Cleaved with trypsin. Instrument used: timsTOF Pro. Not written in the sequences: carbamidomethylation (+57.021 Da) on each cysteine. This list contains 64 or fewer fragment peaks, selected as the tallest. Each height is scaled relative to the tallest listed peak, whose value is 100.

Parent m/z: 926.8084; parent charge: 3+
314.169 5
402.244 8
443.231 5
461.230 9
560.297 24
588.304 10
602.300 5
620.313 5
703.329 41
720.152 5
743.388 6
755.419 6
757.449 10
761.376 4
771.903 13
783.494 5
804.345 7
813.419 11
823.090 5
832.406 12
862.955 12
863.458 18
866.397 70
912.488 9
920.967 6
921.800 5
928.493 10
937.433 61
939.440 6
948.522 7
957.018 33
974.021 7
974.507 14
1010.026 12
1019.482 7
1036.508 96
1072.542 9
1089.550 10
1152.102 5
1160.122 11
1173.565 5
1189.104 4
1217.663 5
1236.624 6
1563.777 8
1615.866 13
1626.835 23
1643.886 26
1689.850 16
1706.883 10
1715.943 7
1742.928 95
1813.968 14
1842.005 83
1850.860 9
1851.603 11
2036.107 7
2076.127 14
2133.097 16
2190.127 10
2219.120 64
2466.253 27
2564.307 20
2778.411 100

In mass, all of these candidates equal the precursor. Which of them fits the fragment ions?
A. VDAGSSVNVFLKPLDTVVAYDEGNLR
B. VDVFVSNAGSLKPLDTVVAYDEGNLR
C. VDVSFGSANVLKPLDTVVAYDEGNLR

VDVFVSNAGSLKPLDTVVAYDEGNLR, candidate B. Series b and y, matched ions: 18 for A, 24 for B and 19 for C.

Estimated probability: 99%
Peak labels: 314.169 b3 | 402.244 y3 | 443.231 b4-H2O | 560.297 b5 | 588.304 y5 | 703.329 y6 | 761.376 b7 | 771.903 b15++ | 813.419 b16-H2O++ | 832.406 b8 | 862.955 b17-H2O++ | 863.458 b17-NH3++ | 866.397 y7 | 912.488 b18-H2O++ | 937.433 y8 | 948.522 b19-NH3++ | 957.018 b19++ | 974.021 y18++ | 1019.482 y9-NH3 | 1036.508 y9 | 1072.542 b11-NH3 | 1089.550 b11 | 1189.104 b23++ | 1217.663 b12 | 1236.624 y11 | 1615.866 a16 | 1626.835 b16-NH3 | 1643.886 b16 | 1689.850 y15 | 1742.928 b17 | 1842.005 b18 | 2076.127 b20 | 2219.120 y21 | 2564.307 y24 | 2778.411 parent